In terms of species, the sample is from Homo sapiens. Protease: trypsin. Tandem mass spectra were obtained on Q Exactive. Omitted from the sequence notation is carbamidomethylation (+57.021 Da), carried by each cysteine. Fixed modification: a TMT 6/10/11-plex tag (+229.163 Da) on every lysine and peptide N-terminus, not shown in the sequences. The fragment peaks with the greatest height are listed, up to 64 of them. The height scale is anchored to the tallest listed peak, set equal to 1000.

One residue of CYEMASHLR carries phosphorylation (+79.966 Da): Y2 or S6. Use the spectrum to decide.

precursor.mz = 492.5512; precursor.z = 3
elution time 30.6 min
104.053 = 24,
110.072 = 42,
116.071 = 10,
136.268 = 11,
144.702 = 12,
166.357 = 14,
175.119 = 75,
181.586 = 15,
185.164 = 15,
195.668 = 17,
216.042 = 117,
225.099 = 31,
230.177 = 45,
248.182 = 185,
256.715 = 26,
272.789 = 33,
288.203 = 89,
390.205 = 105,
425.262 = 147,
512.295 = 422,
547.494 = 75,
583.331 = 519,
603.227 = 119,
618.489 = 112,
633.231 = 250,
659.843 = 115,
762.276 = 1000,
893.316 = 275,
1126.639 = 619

Evidence: y4 at 512.295, y5 at 583.331 and b3 at 762.276. Fits Y2. Does not fit S6. The residue carrying it is Y2: CY[Phospho]EMASHLR.

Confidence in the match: almost certain
Assigned peaks: {"M immonium": 104.05, "H immonium": 110.07, "y1": 175.12, "Y(ph) immonium": 216.04, "internal-SH": 225.10, "y2": 288.20, "b1": 390.21, "y3": 425.26, "y4": 512.30, "y5": 583.33, "b2": 633.23, "b3": 762.28, "b4": 893.32}